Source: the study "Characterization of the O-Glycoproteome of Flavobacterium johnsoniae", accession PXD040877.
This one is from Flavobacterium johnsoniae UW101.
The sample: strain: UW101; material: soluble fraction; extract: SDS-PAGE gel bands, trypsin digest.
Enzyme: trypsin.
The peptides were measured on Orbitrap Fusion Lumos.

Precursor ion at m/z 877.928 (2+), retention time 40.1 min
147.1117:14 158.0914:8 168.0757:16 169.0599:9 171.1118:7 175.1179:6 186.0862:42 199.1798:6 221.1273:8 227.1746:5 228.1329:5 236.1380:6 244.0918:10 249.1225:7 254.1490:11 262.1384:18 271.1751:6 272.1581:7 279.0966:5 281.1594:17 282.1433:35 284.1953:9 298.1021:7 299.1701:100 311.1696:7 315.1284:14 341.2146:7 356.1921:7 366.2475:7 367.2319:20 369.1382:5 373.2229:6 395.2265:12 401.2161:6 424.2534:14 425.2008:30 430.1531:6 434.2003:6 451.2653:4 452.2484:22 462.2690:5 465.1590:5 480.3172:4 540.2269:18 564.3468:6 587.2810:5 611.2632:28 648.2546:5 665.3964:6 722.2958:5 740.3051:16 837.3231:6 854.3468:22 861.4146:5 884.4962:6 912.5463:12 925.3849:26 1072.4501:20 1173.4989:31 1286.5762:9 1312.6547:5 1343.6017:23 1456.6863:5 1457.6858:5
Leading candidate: QGLLGLTFANEADYDK - near certain, 99%
Chemical formula: C78H119N19O27
Theoretical neutral mass: 1753.8523 Da
Share of listed intensity explained: 83%
Protein: Aconitate hydratase A (Fjoh_1952, A5FII8)
Observed mass: 1753.841 Da
Peak annotations: 147.11 y1; 262.14 y2; 425.20 y3; 540.23 y4; 611.26 y5; 740.31 y6; 854.35 y7; 925.38 y8; 1072.45 y9; 1173.50 y10; 1286.58 y11; 1343.60 y12; 1456.69 y13; 186.09 b2; 299.17 b3; 722.30 y6-H2O; 837.32 y7-NH3; 168.08 b2-H2O; 169.06 b2-NH3; 281.16 b3-H2O; 282.14 b3-NH3; 395.23 b4-NH3; 451.27 b5-H2O; 452.25 b5-NH3; 564.35 b6-H2O; 665.40 b7-H2O; 1312.65 b13-H2O; 158.09 a2; 271.18 a3; 171.11 int(GL); 199.18 int(LL-CO); 221.13 int(TF-CO); 227.17 int(LL); 244.09 int(NE); 249.12 int(TF); 254.15 int(GLT-H2O); 272.16 int(GLT); 279.10 int(DY); 284.20 int(GLL); 315.13 int(ANE); 341.21 int(GLLG); 430.15 int(NEAD); 434.20 int(TFAN); 465.16 int(ADYD); 1457.69 y13 iso1